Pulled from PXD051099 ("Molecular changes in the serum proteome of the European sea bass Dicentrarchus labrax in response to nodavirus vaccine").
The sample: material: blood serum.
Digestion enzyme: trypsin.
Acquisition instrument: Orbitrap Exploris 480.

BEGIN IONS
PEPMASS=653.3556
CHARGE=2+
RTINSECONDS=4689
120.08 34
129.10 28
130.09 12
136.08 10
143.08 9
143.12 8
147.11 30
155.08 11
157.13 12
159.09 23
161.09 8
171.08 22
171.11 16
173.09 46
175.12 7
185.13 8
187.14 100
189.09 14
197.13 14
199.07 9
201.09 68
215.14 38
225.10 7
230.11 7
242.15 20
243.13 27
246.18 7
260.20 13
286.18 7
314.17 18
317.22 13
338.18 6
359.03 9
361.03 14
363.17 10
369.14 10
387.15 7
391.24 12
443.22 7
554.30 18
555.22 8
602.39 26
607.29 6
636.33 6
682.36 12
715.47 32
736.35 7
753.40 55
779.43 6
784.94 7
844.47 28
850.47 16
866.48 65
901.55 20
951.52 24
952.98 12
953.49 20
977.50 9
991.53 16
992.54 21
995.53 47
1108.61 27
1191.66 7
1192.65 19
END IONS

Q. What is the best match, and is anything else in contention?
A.
1) ESSTWLTALAVK (prob. 0.99)

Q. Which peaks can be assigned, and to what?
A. 129.10 -> y1-H2O | 130.09 -> y1-NH3 | 147.11 -> y1 | 159.09 -> imm. W | 189.09 -> a2 | 199.07 -> b2-H2O | 246.18 -> y2 | 317.22 -> y3 | 387.15 -> b4-H2O | 602.39 -> y6 | 715.47 -> y7 | 901.55 -> y8
Probably mixed in: LGAITASVFEGLK (2+, m/z 653.37): 171.11 -> b2 | 242.15 -> b3 | 260.20 -> y2 | 779.43 -> y7 | 850.47 -> y8 | 951.52 -> y9